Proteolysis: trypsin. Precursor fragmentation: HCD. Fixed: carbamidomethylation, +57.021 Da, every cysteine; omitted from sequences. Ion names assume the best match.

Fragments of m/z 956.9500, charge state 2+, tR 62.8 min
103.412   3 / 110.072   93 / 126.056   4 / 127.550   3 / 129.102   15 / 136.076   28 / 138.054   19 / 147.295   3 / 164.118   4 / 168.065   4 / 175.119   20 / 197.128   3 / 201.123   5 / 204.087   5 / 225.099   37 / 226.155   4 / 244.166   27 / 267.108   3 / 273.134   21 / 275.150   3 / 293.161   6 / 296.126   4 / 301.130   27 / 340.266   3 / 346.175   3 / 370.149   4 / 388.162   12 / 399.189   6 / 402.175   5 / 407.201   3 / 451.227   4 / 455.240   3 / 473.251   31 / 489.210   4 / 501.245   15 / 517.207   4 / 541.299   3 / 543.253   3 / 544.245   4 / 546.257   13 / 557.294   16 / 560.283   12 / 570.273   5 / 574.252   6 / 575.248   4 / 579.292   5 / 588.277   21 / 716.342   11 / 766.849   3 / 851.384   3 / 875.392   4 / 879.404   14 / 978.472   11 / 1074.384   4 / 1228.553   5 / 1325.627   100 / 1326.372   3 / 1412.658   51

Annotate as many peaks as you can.
1325.627: y10
110.072: immonium H
1412.658: y11
225.099: internal HS
473.251: a4
136.076: immonium Y
301.130: internal YH
588.277: b5
273.134: internal YH-CO
175.119: y1
501.245: b4
879.404: y6
560.283: a5
388.162: internal YHS
978.472: y7
716.342: y5
201.123: b2
570.273: b5-H2O
402.175: internal TYH
579.292: y4
1228.553: y9
370.149: internal YHS-H2O
489.210: internal TYHS
451.227: y3
766.849: y12-NH3 2+
346.175: b3-H2O

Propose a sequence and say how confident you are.
VTYHSPSYVYHQFER (very high, 99%)

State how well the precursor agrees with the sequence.
The m/z calculates to 956.9525, so the error is -2.6 ppm.